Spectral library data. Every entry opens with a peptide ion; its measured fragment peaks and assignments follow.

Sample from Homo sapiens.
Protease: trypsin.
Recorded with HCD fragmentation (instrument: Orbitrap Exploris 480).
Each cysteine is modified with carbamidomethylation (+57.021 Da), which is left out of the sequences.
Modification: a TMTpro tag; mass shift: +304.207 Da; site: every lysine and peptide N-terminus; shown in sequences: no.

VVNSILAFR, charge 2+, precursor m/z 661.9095
120.081 13 Imm-F
136.076 19
158.092 7 y1-NH3
159.092 6
173.150 4
175.119 29 y1
190.098 4
191.118 4
230.170 19
276.216 6
283.140 3 int VNS-H2O
301.151 3 int VNS
304.212 3
305.161 10 y2-NH3
305.215 22 tag ion
315.167 4 int NSI
322.188 4 y2
343.711 4
348.257 3
352.717 4
376.198 3 y3-NH3
376.252 8
376.288 7 a1
378.687 4
388.288 8
390.304 8
393.225 5 y3
404.283 15 b1
417.295 5
418.299 13
451.320 12
503.350 5 b2
506.309 5 y4
548.337 5
548.373 12
566.367 4
602.347 4
617.396 7 b3
619.395 3 y5
632.430 5
635.392 3
673.385 5
686.416 5 b4-H2O
702.448 3
704.427 18 b4
706.425 5 y6
732.422 7
803.443 4 y7-NH3
817.511 11 b5
820.467 5 y7
841.391 5
919.535 10 y8
930.593 5 b6
1093.650 10
1148.666 7
1149.673 9
1150.672 16
1165.687 46
1166.690 55
1167.694 100
1193.685 3
1194.683 4
1195.691 4
1196.690 5
Chance of being right: 0.99

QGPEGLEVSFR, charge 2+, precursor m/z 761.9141
110.071 8
112.087 5 Imm-R-NH3
115.087 3
116.071 4
120.081 11 Imm-F
136.062 4
136.076 4
151.857 4
151.969 4
152.057 4
158.092 9 y1-NH3
175.119 36 y1
198.076 5
207.113 7
227.102 5
230.170 24
235.108 4
248.194 5
284.124 10 int GPE
300.155 3 int EGL
305.161 6 y2-NH3
305.214 16 tag ion
322.187 7 y2
322.241 4
341.145 4 int GPEG
387.209 5
388.288 5
392.193 6 y3-NH3
405.278 13 a1
409.220 7 y3
426.234 4
433.273 30 b1
451.320 6
452.177 4
454.229 4
490.295 13 b2
508.288 29 y4
526.251 4 int PEGLE
583.271 5
637.331 5 y5
716.390 8 b4
750.413 3 y6
773.411 21 b5
807.436 33 y7
858.502 4 a6
886.496 9 b6
1015.536 15 b7
1033.532 11 y9
1073.528 5 y10-NH3
1090.552 25 y10
1201.584 5
1218.609 4
1275.634 4
1276.633 5
1293.657 10
1347.672 5
1348.673 19
1349.676 21
1350.678 21
1365.694 62
1366.697 95
1367.700 100
1393.688 4
1394.693 6
Chance of being right: 0.99

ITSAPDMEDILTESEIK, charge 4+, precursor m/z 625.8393
110.071 9
120.081 11
136.076 10
155.082 5
171.077 5 int TS-H2O
175.119 7
181.061 5
185.092 6 int PD-CO
189.087 6 int TS
195.656 9
197.129 9 int LT-H2O
199.072 10 int ES-H2O
201.124 13 int DI-CO
203.103 6 int TE-CO
213.087 31 int PD
215.139 6 int LT
217.082 11 int ES
229.118 4 int DI
230.170 17
231.098 8 int TE
245.077 5 int ED
285.682 10
288.156 5
300.119 7
305.215 13 tag ion
323.225 3
328.114 4
344.128 5 int PDM
344.691 4
358.162 4 int EDI
376.117 10 int DME
388.288 6
390.304 8 a1
418.299 30 b1
450.317 6
451.320 100 y1
473.171 10 int PDME
475.320 5
491.145 6 int DMED
501.336 6 b2-H2O
519.347 12 b2
542.192 7
548.316 6
564.405 45 y2
570.188 8
578.383 4 a3
588.198 39 int PDMED
588.368 32 b3-H2O
606.379 37 b3
649.364 12
649.421 11 a4
659.405 11 b4-H2O
673.285 4
677.416 61 b4
680.336 7
693.447 9 y3
701.282 12 int PDMEDI
706.385 8
780.479 12 y4
834.436 6
889.496 19 b6
963.483 4
1010.569 5 y6
1264.606 12 b9
Chance of being right: 0.99

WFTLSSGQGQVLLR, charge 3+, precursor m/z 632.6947
110.071 70
120.081 67 Imm-F
136.076 26
145.061 12
157.061 10
158.092 9 y1-NH3
159.091 15 Imm-W
170.060 11
175.119 66 y1
186.087 31
187.144 9
190.053 13
198.087 14
199.071 13
216.098 11
230.170 46
284.087 18
285.156 15 int GQV
288.203 20 y2
297.120 10
305.214 42 tag ion
305.687 16
376.288 9
388.288 15
401.251 16
401.287 15 y3
404.282 35
413.130 14
418.298 15
451.320 100
463.299 16 a1
491.294 74 b1
500.354 16 y4
531.383 12
546.358 17
550.387 39
550.825 11
551.352 56
564.404 12
573.336 10
610.366 10 a2
618.378 9
628.414 13 y5
638.362 63 b2
644.468 12
663.472 18
664.435 55
680.338 9
685.435 54 y6
689.414 30
695.380 12
711.416 13 a3
721.400 50 b3-H2O
721.457 28
732.405 11
739.410 54 b3
788.482 26
813.494 15 y7
835.500 60
852.493 11 b4
870.516 31 y8
948.579 14
957.548 29 y9
1044.579 29 y10
Chance of being right: 0.99